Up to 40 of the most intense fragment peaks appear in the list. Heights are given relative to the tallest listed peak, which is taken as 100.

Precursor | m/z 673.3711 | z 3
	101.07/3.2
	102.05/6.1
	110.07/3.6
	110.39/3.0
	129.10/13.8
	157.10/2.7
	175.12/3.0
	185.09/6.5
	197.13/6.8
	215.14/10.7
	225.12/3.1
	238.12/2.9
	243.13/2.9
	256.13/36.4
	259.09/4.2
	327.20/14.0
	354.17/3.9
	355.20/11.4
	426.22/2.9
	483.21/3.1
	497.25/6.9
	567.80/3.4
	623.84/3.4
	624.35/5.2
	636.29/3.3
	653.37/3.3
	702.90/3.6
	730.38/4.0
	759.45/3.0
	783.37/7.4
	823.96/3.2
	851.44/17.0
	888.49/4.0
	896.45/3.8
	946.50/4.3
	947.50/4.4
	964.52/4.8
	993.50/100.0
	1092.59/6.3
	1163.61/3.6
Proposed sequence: ELEELVNVKIPENLHNK (confidence 0.90)
Modified residues: none
Elemental formula: C89H148N24O29
Error: +3.5 ppm
Share of listed intensity explained: 34%
Bonds covered: 7 of 16
Order taken from the database: E1-L2, N7-K9, P11-K17
Peaks accounted for:
* 102.05 = a1
* 110.07 = immonium H
* 129.10 = y1-H2O
* 215.14 = a2
* 225.12 = b2-H2O
* 243.13 = b2
* 327.20 = int LVN
* 354.17 = b3-H2O
* 426.22 = y7^2
* 483.21 = b4-H2O
* 624.35 = b11-NH3^2
* 653.37 = y11^2
* 702.90 = y12^2
* 759.45 = y13^2
* 823.96 = y14^2
* 851.44 = y7
* 888.49 = y15^2
* 946.50 = y8-H2O
* 947.50 = y8-NH3
* 964.52 = y8
Looks chimeric with: SPAVPLFSESTGR, 2+, precursor 674.35. Ions: y1 175.12, b2 185.09, b3 256.13, b4 355.20, y6 636.29, y7 783.37, y8 896.45, y9 993.50, y11 1163.61

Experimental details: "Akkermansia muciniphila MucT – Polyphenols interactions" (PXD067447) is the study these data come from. This sample is of Akkermansia muciniphila ATCC BAA-835 origin. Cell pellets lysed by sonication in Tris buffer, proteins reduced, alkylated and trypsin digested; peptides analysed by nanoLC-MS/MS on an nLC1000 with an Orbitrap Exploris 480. Sample conditions: strain: MucT (ATCC BAA-835); material: cells; medium: basal medium; treatment: vehicle control; time: 21 h. The proteins were cleaved with trypsin. Fragmentation: HCD; instrument: Orbitrap Exploris 480.